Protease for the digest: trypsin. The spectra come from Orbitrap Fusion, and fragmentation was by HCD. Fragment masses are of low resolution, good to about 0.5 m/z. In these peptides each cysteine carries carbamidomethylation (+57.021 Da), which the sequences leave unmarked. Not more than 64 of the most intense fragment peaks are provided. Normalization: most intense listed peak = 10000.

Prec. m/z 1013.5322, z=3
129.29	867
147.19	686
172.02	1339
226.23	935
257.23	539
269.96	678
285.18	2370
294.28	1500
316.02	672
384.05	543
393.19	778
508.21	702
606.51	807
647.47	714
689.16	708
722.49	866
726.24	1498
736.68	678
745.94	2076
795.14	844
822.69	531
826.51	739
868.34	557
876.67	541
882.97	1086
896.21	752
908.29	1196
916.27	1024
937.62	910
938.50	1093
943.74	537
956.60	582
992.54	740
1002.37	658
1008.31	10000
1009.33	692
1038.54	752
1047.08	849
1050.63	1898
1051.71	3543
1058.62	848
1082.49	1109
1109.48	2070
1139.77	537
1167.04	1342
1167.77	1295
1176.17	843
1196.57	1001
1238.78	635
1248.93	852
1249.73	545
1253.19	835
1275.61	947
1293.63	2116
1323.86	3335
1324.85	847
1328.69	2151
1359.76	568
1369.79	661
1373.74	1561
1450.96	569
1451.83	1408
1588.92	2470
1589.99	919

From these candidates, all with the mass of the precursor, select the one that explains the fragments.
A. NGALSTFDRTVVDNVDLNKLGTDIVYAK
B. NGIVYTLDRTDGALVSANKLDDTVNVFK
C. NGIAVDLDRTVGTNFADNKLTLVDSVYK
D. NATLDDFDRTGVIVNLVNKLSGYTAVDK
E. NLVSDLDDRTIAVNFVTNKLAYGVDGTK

Choose B, NGIVYTLDRTDGALVSANKLDDTVNVFK. Tally of matched b and y ions: 6 for A, 25 for B, 7 for C, 3 for D and 4 for E.

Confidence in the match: high, 99%
Peak annotations:
1051.71	b20++
1323.86	b25++
1588.92	b15+
285.18	b3+
1109.48	b21++
1050.63	y9+
294.28	y2+
726.24	y13++
1167.04	b22++
172.02	b2+
1082.49	y20++
882.97	b25+++
916.27	b26+++
1196.57	y22++
1589.99	b15+ isotope
937.62	y8+
795.14	b15++
606.51	y5+
393.19	y3+
896.21	y17++
689.16	b13++
147.19	y1+
736.68	b14-H2O++
956.60	y26+++
1450.96	y13+
1359.76	b13-NH3+
876.67	b8+
257.23	a3+
1139.77	y21++
822.69	y7+